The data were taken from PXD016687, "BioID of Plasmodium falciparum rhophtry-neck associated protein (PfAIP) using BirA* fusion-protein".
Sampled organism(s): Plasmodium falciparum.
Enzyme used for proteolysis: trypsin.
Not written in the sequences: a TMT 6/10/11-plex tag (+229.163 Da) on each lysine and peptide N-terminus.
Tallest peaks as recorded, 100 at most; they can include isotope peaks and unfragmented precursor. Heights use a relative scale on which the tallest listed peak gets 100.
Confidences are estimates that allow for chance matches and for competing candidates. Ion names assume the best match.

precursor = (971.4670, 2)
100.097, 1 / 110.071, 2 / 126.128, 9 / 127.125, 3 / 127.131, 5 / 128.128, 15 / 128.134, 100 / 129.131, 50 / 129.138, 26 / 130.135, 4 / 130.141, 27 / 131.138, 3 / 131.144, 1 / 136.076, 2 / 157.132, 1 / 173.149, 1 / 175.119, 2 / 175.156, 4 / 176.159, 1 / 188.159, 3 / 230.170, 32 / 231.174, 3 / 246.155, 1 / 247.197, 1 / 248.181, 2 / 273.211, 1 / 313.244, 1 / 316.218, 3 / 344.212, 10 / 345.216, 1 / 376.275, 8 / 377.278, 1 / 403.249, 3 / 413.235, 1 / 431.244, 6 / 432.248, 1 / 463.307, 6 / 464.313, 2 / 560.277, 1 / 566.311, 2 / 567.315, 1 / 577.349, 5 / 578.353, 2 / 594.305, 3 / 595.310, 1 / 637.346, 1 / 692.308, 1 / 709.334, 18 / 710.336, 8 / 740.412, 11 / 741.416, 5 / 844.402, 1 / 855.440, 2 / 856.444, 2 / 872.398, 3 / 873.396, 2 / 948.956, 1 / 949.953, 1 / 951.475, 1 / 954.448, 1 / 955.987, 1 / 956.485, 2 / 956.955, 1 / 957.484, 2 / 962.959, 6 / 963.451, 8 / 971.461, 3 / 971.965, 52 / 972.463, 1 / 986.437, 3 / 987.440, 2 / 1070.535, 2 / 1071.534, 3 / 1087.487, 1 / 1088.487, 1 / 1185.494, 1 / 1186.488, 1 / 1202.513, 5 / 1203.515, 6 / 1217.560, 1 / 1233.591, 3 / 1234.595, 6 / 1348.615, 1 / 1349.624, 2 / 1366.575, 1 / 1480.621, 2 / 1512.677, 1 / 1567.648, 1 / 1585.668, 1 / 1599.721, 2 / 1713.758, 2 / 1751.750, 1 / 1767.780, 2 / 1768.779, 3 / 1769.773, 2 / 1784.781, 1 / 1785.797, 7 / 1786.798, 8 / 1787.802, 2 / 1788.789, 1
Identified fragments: y1+ +K (376.275) | y2+ +S (463.307) | y3+ +N (577.349) | y4+ +Y (740.412) | y5+ +D (855.440) | y6+ +T (956.485) | y7+ +N (1070.535) | y8+ +Y (1233.591) | y9+ +D (1348.615) | b1+ +N (344.212) | b2+ +S (431.244) | b3+ +Y (594.305) | b4+ +D (709.334) | b5+ +Y (872.398) | b6+ +N (986.437) | b7+ +T (1087.487) | b8+ +D (1202.513) | b2-H2O+ (413.235) | b4-NH3+ (692.308) | b8-NH3+ (1185.494) | a1+ (316.218) | a2+ (403.249) | a3+ (566.311) | a5+ (844.402) | parent++ (971.461) | immonium Y (136.076) | whole tag (230.170) | tag reporter (126.128) | tag reporter (127.125) | tag reporter (127.131) | tag reporter (128.128) | tag reporter (128.134) | tag reporter (129.131) | tag reporter (129.138) | tag reporter (130.135) | tag reporter (130.141) | tag reporter (131.138) | tag reporter (131.144) | whole tag isotope (231.174) | b1+ isotope (345.216) | y1+ isotope (377.278) | b2+ isotope (432.248) | y2+ isotope (464.313) | a3+ isotope (567.315) | y3+ isotope (578.353) | b3+ isotope (595.310) | b4+ isotope (710.336) | y4+ isotope (741.416) | y5+ isotope (856.444) | b5+ isotope (873.396) | y6+ isotope (957.484) | b6+ isotope (987.440) | y7+ isotope (1071.534) | b8-NH3+ isotope (1186.488) | b8+ isotope (1203.515)
Best match: NSYDYNTDYNSK
Reliability: 99%
Modified residues: only the fixed ones
Theoretical neutral mass: 1940.9158 Da
Precursor mass error: +1.9 ppm
Cleavages seen: 11 of 11
Protein match: AP2 domain transcription factor, putative (PF3D7_1107800, Q8IIS4)
Location: 1346-1357
Species: Plasmodium falciparum
Precursor neutral mass: 1940.919 Da
Residues the ladder does not order: none